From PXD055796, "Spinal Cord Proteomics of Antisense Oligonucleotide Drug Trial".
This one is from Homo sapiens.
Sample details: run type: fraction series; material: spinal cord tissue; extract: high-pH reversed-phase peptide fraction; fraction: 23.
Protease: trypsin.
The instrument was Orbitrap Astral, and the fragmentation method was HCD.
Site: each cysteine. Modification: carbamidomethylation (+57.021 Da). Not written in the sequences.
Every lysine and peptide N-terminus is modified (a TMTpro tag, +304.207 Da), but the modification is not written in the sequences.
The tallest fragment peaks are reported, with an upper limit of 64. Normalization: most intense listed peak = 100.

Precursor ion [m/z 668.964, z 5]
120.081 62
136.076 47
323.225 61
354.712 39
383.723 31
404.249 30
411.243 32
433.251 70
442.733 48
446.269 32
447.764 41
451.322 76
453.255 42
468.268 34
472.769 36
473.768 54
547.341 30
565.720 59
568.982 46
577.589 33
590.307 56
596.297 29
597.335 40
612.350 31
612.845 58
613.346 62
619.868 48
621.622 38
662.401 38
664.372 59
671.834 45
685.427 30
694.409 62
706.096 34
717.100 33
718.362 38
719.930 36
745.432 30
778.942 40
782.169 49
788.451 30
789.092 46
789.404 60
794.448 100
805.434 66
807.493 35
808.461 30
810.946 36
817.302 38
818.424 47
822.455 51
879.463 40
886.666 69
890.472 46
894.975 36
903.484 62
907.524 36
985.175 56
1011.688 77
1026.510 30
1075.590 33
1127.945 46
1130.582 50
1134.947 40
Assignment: EIFISNITQANPGIVTCLENHPHK, fairly high
PTMs: only the fixed ones
Monoisotopic mass: 3339.7895 Da
Explained intensity: 13%
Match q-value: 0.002
Species: Homo sapiens
What each peak is:
451.322 y1
685.427 y3
903.484 y13^2
547.341 b2
694.409 b3
807.493 b4
894.975 y13-NH3^2
120.081 imm F